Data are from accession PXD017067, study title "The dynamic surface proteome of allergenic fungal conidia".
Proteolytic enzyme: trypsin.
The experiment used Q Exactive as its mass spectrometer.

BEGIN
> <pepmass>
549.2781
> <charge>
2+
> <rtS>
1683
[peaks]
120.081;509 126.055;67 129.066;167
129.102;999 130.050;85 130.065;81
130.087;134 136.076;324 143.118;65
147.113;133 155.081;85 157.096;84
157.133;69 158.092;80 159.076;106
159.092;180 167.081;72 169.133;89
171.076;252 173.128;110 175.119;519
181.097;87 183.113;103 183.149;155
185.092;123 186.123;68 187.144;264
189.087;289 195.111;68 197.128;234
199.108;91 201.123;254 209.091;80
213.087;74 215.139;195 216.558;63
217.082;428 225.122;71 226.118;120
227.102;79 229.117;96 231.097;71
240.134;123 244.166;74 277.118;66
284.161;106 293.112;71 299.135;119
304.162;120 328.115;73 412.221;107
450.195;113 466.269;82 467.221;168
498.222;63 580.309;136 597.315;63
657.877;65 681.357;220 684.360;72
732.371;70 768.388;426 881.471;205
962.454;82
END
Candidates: {"TDLSTIYER": "75%", "TDLSTLYER": "25%"}
Mass alone cannot separate the I and L versions.
Observed mass: 1096.542 Da
Identified fragments under the best match: y1 175.119, b2 217.082, y6 768.388, Y immonium 136.076, a2 189.087, y5 681.357, y7 881.471, y3 467.221, y4 580.309, y2 304.162, y3-NH3 450.195, y1-NH3 158.092